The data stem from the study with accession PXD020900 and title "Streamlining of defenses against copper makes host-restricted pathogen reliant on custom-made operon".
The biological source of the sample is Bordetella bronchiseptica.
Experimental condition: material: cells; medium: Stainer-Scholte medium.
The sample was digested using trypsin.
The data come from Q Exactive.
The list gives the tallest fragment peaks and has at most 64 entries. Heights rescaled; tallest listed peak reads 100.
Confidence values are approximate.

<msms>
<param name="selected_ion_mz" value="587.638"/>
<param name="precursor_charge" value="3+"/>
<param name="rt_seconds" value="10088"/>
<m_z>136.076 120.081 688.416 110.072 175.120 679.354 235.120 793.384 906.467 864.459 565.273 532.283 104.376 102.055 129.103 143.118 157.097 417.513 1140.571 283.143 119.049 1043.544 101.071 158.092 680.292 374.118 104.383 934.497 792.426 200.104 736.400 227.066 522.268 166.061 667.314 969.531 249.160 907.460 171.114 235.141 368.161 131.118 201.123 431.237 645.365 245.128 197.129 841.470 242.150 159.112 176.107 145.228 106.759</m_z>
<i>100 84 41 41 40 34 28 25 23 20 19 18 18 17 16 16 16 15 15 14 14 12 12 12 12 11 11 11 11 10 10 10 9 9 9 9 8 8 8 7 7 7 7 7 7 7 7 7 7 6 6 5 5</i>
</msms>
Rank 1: VGLYTSPHLIDFNER, 99%
Mods: none; Chemical formula: C80H121N21O24; Calculated monoisotopic mass: 1759.8893 Da; Intensity explained: 57%; Neutral mass: 1759.892 Da; Stretches of unproven order: V1-G2, L3-S6, F12-E14
Annotated peaks: {"immonium Y": 136.076, "immonium F": 120.081, "immonium H": 110.072, "y(1)+": 175.120, "int PH": 235.120, "y(6)+": 793.384, "y(7)+": 906.467, "y(4)+": 565.273, "immonium E": 102.055, "a(2)+": 129.103, "int GL-CO": 143.118, "b(2)+": 157.097, "y(9)+": 1140.571, "y(4)++": 283.143, "y(8)+": 1043.544, "y(1)-NH3+": 158.092, "y(5)+": 680.292, "y(8)++": 522.268, "int GL": 171.114}
Apparently also in the isolation window: KDLLSVNAQIFTAQGR, 3+, precursor 587.66. Ions: y(4)+ 431.237, y(5)+ 532.283, y(6)+ 679.354, b(9)+ 969.531